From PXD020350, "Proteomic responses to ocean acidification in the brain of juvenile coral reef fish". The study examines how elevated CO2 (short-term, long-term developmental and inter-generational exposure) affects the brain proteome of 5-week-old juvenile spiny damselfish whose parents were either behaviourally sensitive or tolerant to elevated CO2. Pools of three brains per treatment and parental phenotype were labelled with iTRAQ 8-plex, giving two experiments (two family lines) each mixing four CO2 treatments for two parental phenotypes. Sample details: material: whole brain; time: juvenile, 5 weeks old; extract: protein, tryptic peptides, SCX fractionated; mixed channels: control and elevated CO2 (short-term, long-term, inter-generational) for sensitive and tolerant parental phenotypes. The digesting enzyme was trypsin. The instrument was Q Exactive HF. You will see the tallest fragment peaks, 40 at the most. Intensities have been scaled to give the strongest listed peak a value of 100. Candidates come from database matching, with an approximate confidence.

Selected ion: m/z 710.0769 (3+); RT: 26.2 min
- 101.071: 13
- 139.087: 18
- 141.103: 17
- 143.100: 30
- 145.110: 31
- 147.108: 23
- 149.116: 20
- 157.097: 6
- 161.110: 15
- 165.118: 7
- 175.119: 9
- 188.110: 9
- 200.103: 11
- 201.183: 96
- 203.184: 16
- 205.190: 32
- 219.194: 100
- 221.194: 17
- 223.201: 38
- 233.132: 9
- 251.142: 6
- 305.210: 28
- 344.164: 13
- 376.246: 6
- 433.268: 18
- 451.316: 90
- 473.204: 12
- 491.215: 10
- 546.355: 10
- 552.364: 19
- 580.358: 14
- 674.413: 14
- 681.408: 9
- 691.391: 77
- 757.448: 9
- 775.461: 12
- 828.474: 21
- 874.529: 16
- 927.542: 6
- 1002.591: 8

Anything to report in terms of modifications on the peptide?
Yep: an iTRAQ 8-plex tag on the N-terminus and an iTRAQ 8-plex tag on K13.

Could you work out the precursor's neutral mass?
The calculation (m/z − 1.00728) × 3 returns 2127.209 Da.

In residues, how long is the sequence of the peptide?
It has 13 residues.

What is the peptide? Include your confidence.
(itraq8)-QLQTVQAQVFETK(itraq8) (prob. 99%)

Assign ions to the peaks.
451.316: y_1 | 305.210: whole tag | 828.474: y_4 | 552.364: y_2 | 433.268: b_1 | 874.529: b_5 | 674.413: b_3 | 101.071: Q immonium | 775.461: b_4 | 546.355: b_2 | 681.408: y_3 | 757.448: b_4-H2O | 1002.591: b_6 | 927.542: y_5

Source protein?
Myosin, heavy chain 10, non-muscle (A0A3Q1G966), residues 1407 to 1419; the same sequence is also encoded elsewhere (other genes: 3).